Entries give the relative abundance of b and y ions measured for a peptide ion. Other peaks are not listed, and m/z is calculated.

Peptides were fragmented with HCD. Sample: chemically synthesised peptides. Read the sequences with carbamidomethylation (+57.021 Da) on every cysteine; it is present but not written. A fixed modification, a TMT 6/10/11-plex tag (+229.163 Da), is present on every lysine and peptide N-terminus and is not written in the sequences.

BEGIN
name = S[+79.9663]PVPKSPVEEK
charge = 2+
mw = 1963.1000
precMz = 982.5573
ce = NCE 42
ProductMz;intensity;label
1371.825;23;y8
1274.772;3;y7
917.514;32;y6
830.482;54;y5
784.477;9;y10++
733.429;4;y4
686.416;100;y8++
637.890;4;y7++
634.361;23;y3
616.346;7;b7++
593.290;6;b3
505.318;30;y2
397.169;36;b1
376.276;46;y1
END

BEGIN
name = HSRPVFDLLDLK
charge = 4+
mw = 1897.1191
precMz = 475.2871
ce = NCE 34
ProductMz;intensity;label
1068.579;1;b7
717.471;1;y4
705.391;29;b10++
647.877;7;b9++
604.387;27;y3
591.335;41;b8++
534.793;100;b7++
489.360;19;y2
477.280;2;b6++
403.745;2;b5++
376.276;38;y1
356.864;3;b7+++
245.184;2;y2++
END

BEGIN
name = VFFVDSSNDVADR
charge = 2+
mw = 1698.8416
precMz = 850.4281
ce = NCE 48
ProductMz;intensity;label
924.503;2;b6
863.385;10;y8
837.471;14;b5
776.353;3;y7
722.444;7;b4
689.321;2;y6
623.375;31;b3
575.278;4;y5
476.307;46;b2
460.251;44;y4
361.183;10;y3
329.239;68;b1
290.146;7;y2
175.119;100;y1
END

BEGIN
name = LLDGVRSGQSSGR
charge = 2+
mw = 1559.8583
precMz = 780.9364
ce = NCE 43
ProductMz;intensity;label
990.508;8;y10
834.418;41;y8
727.455;32;b5
693.881;8;b12++
678.317;35;y7
628.387;23;b4
591.284;18;y6
571.365;85;b3
534.263;5;y5
495.757;100;y10++
456.338;23;b2
406.204;13;y4
343.254;70;b1
319.172;12;y3
232.140;21;y2
175.119;82;y1
END

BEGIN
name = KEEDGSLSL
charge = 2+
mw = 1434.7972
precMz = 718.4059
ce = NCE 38
ProductMz;intensity;label
1217.678;2;b7
1104.594;8;b6
1017.562;3;b5
960.540;5;b4
845.513;1;b3
716.471;2;b2
652.859;29;b8++
609.343;41;b7++
587.428;4;b1
552.800;100;b6++
509.284;20;b5++
480.774;87;b4++
219.134;19;y2
132.102;7;y1
END

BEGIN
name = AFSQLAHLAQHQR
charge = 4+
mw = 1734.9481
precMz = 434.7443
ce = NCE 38
ProductMz;intensity;label
960.512;3;y8
889.475;7;y7
847.488;12;b6
776.450;8;b5
752.416;66;y6
663.366;44;b4
639.332;88;y5
601.331;2;y10++
584.837;4;b9++
568.295;23;y4
549.319;4;b8++
537.302;7;y9++
535.308;53;b3
521.286;2;b12+++
492.777;11;b7++
480.760;14;y8++
448.276;86;b2
445.241;43;y7++
440.236;37;y3
376.712;9;y6++
320.842;4;y8+++
320.170;6;y5++
303.178;38;y2
301.207;100;b1
297.163;14;y7+++
220.622;12;y3++
175.119;32;y1
END